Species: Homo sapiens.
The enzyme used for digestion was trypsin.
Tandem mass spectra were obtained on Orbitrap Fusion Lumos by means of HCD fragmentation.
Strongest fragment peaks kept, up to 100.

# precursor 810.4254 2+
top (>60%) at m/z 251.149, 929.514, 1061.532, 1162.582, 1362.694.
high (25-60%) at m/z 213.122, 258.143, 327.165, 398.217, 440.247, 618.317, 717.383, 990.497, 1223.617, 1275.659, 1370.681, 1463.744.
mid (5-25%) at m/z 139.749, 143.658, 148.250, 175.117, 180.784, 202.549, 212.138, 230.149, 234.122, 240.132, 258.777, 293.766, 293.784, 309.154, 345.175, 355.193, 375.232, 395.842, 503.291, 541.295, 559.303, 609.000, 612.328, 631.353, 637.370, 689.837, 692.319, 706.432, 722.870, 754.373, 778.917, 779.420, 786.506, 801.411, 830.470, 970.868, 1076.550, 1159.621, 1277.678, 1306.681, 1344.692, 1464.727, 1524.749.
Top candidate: (cam)-VTSLTAC(cam)LVDQSLR (prob. 85%)
Modified residues: carbamidomethylation on the N-terminus and carbamidomethylation on C7; Intensity explained: 54%; Protein match: Thy-1 membrane glycoprotein (THY1, P04216); Position in protein: 22-35; Order not fixed by the main ion series: S12-L13
Peak annotations:
175.12 y1
230.15 a2
240.13 b2-H2O
258.14 b2
327.17 b3-H2O
345.18 b3
375.23 y3
440.25 b4-H2O
503.29 y4
541.30 b5-H2O
559.30 b5
612.33 b6-H2O
618.32 y5
717.38 y6
801.41 prec-H2O++
830.47 y7
990.50 y8
1061.53 y9
1162.58 y10
1275.66 y11
1344.69 y12-H2O
1362.69 y12
1463.74 y13